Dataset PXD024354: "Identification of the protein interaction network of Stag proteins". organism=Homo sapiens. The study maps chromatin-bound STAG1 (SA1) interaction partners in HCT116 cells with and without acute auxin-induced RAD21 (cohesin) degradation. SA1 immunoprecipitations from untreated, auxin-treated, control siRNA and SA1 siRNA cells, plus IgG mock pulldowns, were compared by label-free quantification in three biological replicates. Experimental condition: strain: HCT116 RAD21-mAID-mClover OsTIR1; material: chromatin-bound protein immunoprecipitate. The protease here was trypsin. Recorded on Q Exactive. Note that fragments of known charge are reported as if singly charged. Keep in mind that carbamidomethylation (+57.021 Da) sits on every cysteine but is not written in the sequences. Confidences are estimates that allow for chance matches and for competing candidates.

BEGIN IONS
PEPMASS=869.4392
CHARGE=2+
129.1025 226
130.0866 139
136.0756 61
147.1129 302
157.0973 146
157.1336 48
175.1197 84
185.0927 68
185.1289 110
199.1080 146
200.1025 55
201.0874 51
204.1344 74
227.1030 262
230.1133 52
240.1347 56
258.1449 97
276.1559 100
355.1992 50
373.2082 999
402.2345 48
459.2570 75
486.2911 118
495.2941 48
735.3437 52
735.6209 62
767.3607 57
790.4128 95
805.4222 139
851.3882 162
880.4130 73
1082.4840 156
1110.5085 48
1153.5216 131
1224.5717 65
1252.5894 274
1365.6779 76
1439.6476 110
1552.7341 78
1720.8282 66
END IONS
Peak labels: 129.1025 (y1-H2O), 130.0866 (y1-NH3), 147.1129 (y1), 199.1080 (PE-CO internal), 201.0874 (b2), 227.1030 (PE internal), 230.1133 (TQ internal), 258.1449 (y2-H2O), 276.1559 (y2), 355.1992 (y3-H2O), 373.2082 (y3), 486.2911 (y4), 1082.4840 (b10), 1153.5216 (b11), 1252.5894 (b12), 1365.6779 (b13)
Likeliest peptide: AETQNTHSNVAVIPEK - 90%
Mods: none
Monoisotopic mass: 1736.8693 Da
Precursor error: -3.2 ppm
Matched intensity: 63%
Protein match: Zinc finger protein 292 (ZNF292, O60281)
Location: 2027-2042
Observed mass: 1736.864 Da
Order not shown by the fragments: A1-E2, T3-V10